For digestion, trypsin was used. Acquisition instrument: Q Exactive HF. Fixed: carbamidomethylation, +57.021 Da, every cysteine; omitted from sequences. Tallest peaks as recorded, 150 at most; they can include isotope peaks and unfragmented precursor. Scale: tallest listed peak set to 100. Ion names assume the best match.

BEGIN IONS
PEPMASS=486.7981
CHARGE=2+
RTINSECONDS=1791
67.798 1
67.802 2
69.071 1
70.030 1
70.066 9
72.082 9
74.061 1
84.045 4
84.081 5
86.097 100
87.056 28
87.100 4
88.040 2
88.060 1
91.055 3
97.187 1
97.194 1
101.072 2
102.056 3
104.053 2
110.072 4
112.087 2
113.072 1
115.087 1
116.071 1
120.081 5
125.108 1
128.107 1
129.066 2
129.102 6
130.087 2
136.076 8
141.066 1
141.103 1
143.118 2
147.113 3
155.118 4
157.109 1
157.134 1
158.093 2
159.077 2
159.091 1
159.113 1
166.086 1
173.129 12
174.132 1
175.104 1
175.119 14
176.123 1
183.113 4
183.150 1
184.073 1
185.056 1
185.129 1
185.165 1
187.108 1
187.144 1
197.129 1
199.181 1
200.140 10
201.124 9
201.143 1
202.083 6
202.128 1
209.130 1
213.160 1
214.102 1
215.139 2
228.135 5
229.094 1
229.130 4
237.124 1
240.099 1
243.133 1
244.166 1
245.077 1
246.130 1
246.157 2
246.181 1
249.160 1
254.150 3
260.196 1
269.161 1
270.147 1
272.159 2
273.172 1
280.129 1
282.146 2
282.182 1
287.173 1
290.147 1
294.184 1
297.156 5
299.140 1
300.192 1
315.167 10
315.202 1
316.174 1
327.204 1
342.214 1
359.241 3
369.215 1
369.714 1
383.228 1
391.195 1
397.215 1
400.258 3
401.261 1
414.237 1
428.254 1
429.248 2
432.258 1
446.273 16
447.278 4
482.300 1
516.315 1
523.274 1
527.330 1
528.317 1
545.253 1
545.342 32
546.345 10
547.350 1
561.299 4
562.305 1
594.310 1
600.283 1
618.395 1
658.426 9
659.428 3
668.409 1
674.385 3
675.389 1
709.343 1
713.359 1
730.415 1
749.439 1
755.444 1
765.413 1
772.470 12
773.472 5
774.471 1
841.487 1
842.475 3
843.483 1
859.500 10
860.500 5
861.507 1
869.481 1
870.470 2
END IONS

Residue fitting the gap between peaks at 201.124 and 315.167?
A gap of 114.043 fits asparagine (N), residue mass 114.043.

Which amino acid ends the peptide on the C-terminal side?
The residue is arginine (R).

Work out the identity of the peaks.
imm V = 72.082 | imm L/I = 86.097 | imm N = 87.056 | imm L/I iso1 = 87.100 | imm N iso1 = 88.060 | imm R-NH3 = 112.087 | y1-H2O = 157.109 | internal-LA-CO = 157.134 | y1-NH3 = 158.093 | internal-VS-CO = 159.113 | a2 = 173.129 | a2 iso1 = 174.132 | y1 = 175.119 | y1 iso1 = 176.123 | b2-H2O = 183.113 | internal-SN-H2O = 184.073 | internal-LA = 185.129 | internal-IV-CO = 185.165 | internal-VS = 187.108 | internal-NI-CO = 200.140 | b2 = 201.124 | internal-NI-CO iso1 = 201.143 | internal-SN = 202.083 | b2 iso1 = 202.128 | internal-IV = 213.160 | internal-NI = 228.135 | y2-NH3 = 229.130 | y2 = 246.157 | y5++ = 273.172 | internal-IVS-H2O = 282.182 | a3 = 287.173 | b3-H2O = 297.156 | internal-IVS = 300.192 | b3 = 315.167 | internal-NIV = 327.204 | y3-NH3 = 342.214 | y3 = 359.241 | a4 = 400.258 | a4 iso1 = 401.261 | internal-SNIV = 414.237 | b4 = 428.254 | y4-NH3 = 429.248 | y4 = 446.273 | y4 iso1 = 447.278 | y5-H2O = 527.330 | y5-NH3 = 528.317 | y5 = 545.342 | y5 iso1 = 546.345 | y5 iso2 = 547.350 | y6 = 658.426 | y6 iso1 = 659.428 | y7-NH3 = 755.444 | y7 = 772.470 | y7 iso1 = 773.472 | y7 iso2 = 774.471 | y8-H2O = 841.487 | y8-NH3 = 842.475 | y8-NH3 iso1 = 843.483 | y8 = 859.500 | y8 iso1 = 860.500 | y8 iso2 = 861.507

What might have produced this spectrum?
1) LSNIVSLAR	confident

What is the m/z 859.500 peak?
The peak at m/z 859.500 comes from y8, that is, the last 8 residues (SNIVSLAR), charge 1+.

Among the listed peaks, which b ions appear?
b2, b3 and b4.

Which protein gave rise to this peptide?
Succinate--CoA ligase [ADP-forming] subunit beta, mitochondrial (GEV33_013724, A0A8J6H725, Tenebrio molitor), residues 429 to 437.

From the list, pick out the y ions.
y1, y2, y3, y4, y5, y6, y7 and y8.